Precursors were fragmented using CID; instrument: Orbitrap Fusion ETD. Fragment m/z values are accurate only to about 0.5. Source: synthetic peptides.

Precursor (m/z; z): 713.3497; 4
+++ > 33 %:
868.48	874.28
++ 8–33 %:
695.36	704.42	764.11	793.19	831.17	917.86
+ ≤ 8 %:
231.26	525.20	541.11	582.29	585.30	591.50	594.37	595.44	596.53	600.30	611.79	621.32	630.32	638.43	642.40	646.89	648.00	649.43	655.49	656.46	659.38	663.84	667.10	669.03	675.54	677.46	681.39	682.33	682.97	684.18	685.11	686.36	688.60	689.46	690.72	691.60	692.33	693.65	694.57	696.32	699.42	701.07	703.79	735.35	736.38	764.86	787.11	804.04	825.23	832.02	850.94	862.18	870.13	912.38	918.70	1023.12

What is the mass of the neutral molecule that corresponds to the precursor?
Neutral mass = 4 × (m/z − 1.00728) = 2849.370 Da.

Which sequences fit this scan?
VMENSSGTPDILTRHFTIDDFEIGR, probability 0.98

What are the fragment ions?
b2 231.26
y5 621.32
y20+++ 764.11
y21+++ or b21+++ 793.19
y13++ 804.04
y22+++ 831.17
y23+++ 874.28
y24+++ 917.86
y17++ 1023.12

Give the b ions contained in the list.
b2.

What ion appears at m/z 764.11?
That peak, m/z 764.11, is y20+++: the last 20 residues (SGTPDILTRHFTIDDFEIGR), charge 3+.

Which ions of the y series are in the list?
y5, y13, y17, y20, y22, y23 and y24.